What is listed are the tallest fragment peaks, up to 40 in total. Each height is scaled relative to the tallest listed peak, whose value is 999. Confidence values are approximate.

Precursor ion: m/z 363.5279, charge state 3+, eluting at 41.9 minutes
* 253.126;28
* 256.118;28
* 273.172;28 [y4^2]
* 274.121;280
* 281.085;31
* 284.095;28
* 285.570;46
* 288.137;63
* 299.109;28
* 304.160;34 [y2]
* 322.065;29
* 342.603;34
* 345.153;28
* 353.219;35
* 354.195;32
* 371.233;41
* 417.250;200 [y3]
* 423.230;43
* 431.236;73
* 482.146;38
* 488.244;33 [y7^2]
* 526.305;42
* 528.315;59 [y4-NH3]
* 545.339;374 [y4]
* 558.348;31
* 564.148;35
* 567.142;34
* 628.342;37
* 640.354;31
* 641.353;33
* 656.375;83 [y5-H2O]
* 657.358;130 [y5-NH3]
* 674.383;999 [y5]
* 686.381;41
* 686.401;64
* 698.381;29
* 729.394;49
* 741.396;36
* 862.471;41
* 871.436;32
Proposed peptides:
1. IDWEKLER 0.98
PTMs: none | Monoisotopic mass: 1087.5662 Da | Precursor mass error: -4.0 ppm | Explained intensity: 58% | Backbone bonds with an ion: 5 of 7 | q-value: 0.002 | Order taken from the database: D2-W3, E7-R8

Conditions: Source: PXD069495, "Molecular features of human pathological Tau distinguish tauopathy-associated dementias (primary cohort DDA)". Sample organism: Homo sapiens. The sample: material: cerebral cortex; clinical group: chronic traumatic encephalopathy; extract: sarkosyl-insoluble fraction. Protease used: trypsin. Spectra were acquired on timsTOF Pro.